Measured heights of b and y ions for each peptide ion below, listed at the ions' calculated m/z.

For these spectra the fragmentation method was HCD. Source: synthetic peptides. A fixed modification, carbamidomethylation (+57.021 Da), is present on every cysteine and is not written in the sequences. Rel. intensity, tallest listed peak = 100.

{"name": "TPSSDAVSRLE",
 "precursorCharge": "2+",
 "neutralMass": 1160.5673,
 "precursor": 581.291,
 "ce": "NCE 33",
 "mz": [148.06, 199.11, 261.14, 286.14, 302.18, 337.70, 373.17, 417.25, 438.72, 451.22, 482.24, 488.20, 504.28, 507.76, 530.77, 559.24, 603.35, 658.30, 674.38, 745.34, 789.41, 876.44, 901.44, 963.47, 1014.52, 1060.53],
 "abundance": [7, 47, 4, 11, 1, 1, 5, 6, 1, 8, 1, 8, 41, 4, 100, 4, 33, 2, 46, 1, 33, 50, 1, 85, 1, 8],
 "ann": ["y1", "b2", "y2", "b3", "y5^2+", "y6^2+", "b4", "y3", "y8^2+", "b9^2+", "y9^2+", "b5", "y4", "b10^2+", "y10^2+", "b6", "y5", "b7", "y6", "b8", "y7", "y8", "b9", "y9", "b10", "y10"]}

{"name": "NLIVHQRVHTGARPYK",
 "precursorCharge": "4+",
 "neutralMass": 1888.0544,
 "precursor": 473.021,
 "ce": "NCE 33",
 "mz": [147.11, 228.13, 310.18, 341.22, 407.23, 465.25, 483.93, 516.96, 554.65, 592.34, 592.84, 656.87, 691.39, 725.39, 774.93, 792.44],
 "abundance": [30, 22, 6, 9, 18, 7, 100, 82, 66, 9, 16, 44, 13, 52, 10, 15],
 "ann": ["y1", "b2", "y2", "b3", "y3", "y8^2+", "y12^3+", "y13^3+", "y14^3+", "y15^3+", "y10^2+", "y11^2+", "y6", "y12^2+", "y13^2+", "y7"]}

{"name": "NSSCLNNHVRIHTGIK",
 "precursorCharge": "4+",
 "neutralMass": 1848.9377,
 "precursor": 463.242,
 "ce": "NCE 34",
 "mz": [147.11, 202.08, 260.20, 317.22, 392.23, 412.76, 418.27, 430.25, 462.29, 467.94, 521.28, 530.82, 530.92, 579.31, 587.84, 644.87, 648.32, 701.41, 781.42, 824.51, 923.58],
 "abundance": [100, 26, 16, 15, 15, 15, 26, 41, 26, 22, 34, 33, 9, 10, 28, 96, 42, 73, 18, 10, 9],
 "ann": ["y1", "b2", "y2", "y3", "y10^3+", "y7^2+", "y4", "y11^3+", "y8^2+", "y12^3+", "y13^3+", "y9^2+", "b14^3+", "y15^3+", "y10^2+", "y11^2+", "b11^2+", "y12^2+", "y13^2+", "y7", "y8"]}

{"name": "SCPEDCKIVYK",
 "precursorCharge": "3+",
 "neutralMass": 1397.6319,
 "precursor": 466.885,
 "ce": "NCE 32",
 "mz": [147.11, 248.07, 310.18, 405.73, 409.24, 463.24, 474.17, 522.33, 527.77, 576.29, 650.42, 656.31, 810.45, 925.48, 1054.52],
 "abundance": [36, 41, 42, 16, 15, 4, 3, 10, 8, 100, 3, 1, 9, 23, 16],
 "ann": ["y1", "b2", "y2", "y6^2+", "y3", "y7^2+", "b4", "y4", "y8^2+", "y9^2+", "y5", "y10^2+", "y6", "y7", "y8"]}

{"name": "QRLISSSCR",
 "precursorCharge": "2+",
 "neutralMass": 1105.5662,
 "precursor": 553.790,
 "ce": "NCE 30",
 "mz": [175.12, 285.17, 509.21, 511.34, 596.25, 709.33, 772.43, 822.41, 932.46],
 "abundance": [100, 39, 20, 24, 60, 61, 14, 84, 49],
 "ann": ["y1", "b2", "y4", "b4", "y5", "y6", "b7", "y7", "b8"]}

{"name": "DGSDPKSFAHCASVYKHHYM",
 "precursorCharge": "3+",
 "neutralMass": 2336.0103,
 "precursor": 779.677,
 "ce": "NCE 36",
 "mz": [150.06, 173.06, 260.09, 313.12, 375.11, 439.70, 450.18, 472.17, 521.73, 532.75, 568.27, 587.24, 600.26, 601.75, 637.27, 648.29, 680.78, 687.29, 715.33, 716.82, 834.36, 869.38, 878.40, 905.40, 933.43, 977.47, 981.96, 1042.46, 1064.50, 1135.54, 1295.57],
 "abundance": [8, 61, 39, 44, 42, 4, 100, 5, 37, 3, 2, 56, 4, 33, 13, 8, 13, 8, 20, 15, 9, 24, 27, 49, 9, 9, 15, 15, 14, 14, 10],
 "ann": ["y1", "b2", "b3", "y2", "b4", "y6^2+", "y3", "b5", "b10^2+", "y8^2+", "y9^2+", "y4", "b6", "b11^2+", "b12^2+", "y10^2+", "b13^2+", "b7", "y5", "y11^2+", "b8", "y14^2+", "y6", "b9", "y15^2+", "y7", "y16^2+", "b10", "y8", "y9", "y10"]}